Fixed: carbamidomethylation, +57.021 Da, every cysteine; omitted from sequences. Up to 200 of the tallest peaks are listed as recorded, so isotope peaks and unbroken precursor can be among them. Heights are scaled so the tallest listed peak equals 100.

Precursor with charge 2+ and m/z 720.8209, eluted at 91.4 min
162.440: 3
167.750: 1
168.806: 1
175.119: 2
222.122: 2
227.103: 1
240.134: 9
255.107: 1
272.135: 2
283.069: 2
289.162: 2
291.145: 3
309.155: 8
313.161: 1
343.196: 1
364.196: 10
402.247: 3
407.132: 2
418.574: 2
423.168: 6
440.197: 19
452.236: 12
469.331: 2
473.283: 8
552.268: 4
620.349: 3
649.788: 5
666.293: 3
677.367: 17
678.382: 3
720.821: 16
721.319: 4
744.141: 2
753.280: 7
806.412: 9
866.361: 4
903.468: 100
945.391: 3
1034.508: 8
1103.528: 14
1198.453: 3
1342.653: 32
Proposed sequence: [Gln->pyro-Glu]-QKS[Phospho]MPEGFALNR
Est. probability: 0.99
Mods: cyclisation to pyroglutamate on the N-terminus and phosphorylation on S3; Calculated mass: 1439.6269 Da; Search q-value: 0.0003; Order not fixed by the main ion series: Q1-K2
Peak labels:
175.119,y1
289.162,y2
402.247,y3
473.283,y4
620.349,y5
677.367,y6
806.412,y7
903.468,y8
452.236,y8^2+
1034.508,y9
240.134,b2
407.132,b3
272.135,y2-NH3
1103.528,y10-H3PO4
552.268,y10-H3PO4^2+
222.122,b2-H2O
309.155,b3-H3PO4
440.197,b4-H3PO4
666.293,b6-H3PO4
720.821,parent^2+
227.103,int PE
721.319,parent^2+ isotope

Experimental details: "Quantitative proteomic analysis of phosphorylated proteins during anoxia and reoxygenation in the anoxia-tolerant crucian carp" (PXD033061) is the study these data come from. Sample: Carassius carassius. Recorded for this sample: material: brain; extract: phosphopeptides (TiO2 enrichment). Enzyme: trypsin. These spectra were measured on Q Exactive.